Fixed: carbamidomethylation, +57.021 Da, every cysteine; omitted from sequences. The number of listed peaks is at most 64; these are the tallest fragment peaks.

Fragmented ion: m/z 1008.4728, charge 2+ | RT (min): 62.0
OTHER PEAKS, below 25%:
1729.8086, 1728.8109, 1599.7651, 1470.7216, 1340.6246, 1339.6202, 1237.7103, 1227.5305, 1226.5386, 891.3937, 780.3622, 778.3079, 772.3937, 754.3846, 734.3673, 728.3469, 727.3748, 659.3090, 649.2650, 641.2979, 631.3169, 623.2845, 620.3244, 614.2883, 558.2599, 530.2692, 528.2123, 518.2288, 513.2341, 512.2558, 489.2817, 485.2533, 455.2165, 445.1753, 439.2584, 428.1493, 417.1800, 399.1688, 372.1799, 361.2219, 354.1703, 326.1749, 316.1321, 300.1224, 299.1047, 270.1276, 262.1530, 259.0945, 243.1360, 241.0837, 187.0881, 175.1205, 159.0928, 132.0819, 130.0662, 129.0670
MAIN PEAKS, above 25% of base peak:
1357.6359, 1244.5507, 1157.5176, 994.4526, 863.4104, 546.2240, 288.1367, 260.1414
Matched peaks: 175.12 y1 +R | 262.15 y2 +S | 361.22 y3 +V | 489.28 y4 +Q | 620.32 y5 +M | 734.37 y6 +N | 863.41 y7 +E | 994.45 y8 +M | 1157.52 y9 +Y | 1244.55 y10 +S | 1357.64 y11 +L | 1470.72 y12 +L | 1599.77 y13 +E | 1728.81 y14 +E | 288.14 b2 +TW | 417.18 b3 +E | 546.22 b4 +E | 659.31 b5 +L | 772.39 b6 +L | 1226.54 y10-H2O | 1227.53 y10-NH3 | 1339.62 y11-H2O | 270.13 b2-H2O | 399.17 b3-H2O | 528.21 b4-H2O | 641.30 b5-H2O | 754.38 b6-H2O | 260.14 a2 | 518.23 a4 | 631.32 a5 | 241.08 int(EE-H2O) | 243.14 int(EL) | 259.09 int(EE) | 316.13 int(WE) | 354.17 int(EEL-H2O) | 372.18 int(EEL) | 445.18 int(WEE) | 558.26 int(WEEL) | 159.09 immonium W | 1340.62 y11-H2O+i | 1729.81 y14+i
Peptide: TWEELLSYMENMQVSR
Confidence in the match: 99%
Mods: none; Elemental formula: C87H134N22O29S2; Mass error: +9.0 ppm; Bonds covered: 14 of 15; Source protein: Adhesion G-protein coupled receptor G5 (ADGRG5, Q8IZF4); Position in protein: 23-38; Species: Homo sapiens; Precursor neutral mass: 2014.931 Da; Stretches of unproven order: T1-W2

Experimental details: Source species: Homo sapiens. Which fragmentation method? HCD.